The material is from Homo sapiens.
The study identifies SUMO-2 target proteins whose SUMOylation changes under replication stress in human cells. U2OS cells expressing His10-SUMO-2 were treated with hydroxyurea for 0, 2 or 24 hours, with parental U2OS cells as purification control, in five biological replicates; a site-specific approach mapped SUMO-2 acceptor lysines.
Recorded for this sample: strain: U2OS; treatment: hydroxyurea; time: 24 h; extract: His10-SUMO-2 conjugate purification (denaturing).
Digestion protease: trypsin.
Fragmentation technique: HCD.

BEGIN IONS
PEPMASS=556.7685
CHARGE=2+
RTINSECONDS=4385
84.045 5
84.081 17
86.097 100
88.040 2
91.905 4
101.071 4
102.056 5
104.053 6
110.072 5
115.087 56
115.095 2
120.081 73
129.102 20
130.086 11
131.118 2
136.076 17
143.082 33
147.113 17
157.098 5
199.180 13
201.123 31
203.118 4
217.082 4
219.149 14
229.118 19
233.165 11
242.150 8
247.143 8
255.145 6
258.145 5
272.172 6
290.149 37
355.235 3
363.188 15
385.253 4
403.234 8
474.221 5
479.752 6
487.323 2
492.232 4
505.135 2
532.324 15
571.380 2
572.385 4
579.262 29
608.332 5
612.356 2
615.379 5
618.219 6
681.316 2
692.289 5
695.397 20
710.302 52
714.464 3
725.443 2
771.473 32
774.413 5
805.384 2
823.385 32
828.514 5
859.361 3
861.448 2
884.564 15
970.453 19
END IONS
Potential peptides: {"[+43.0058]-VFLMSESEK": "almost certain, 99%"}
Bond coverage: 7 of 8
Protein match: Probable ATP-dependent RNA helicase DDX23 (DDX23, Q9BUQ8)
Species: Homo sapiens
Precursor neutral mass: 1111.522 Da
Residues whose order the peaks leave open: S7-E8
What each peak is: 84.045 (E-H2O immonium), 84.081 (K-NH3 immonium), 86.097 (L/I immonium), 102.056 (E immonium), 104.053 (M immonium), 115.087 (a(1)), 120.081 (F immonium), 129.102 (y(1)-H2O), 130.086 (y(1)-NH3), 143.082 (b(1)), 147.113 (y(1)), 217.082 (SE internal), 258.145 (y(2)-H2O), 290.149 (b(2)), 363.188 (y(3)), 403.234 (b(3)), 474.221 (y(4)-H2O), 492.232 (y(4)), 579.262 (y(5)), 692.289 (y(6)-H2O), 710.302 (y(6)), 823.385 (y(7)), 970.453 (y(8))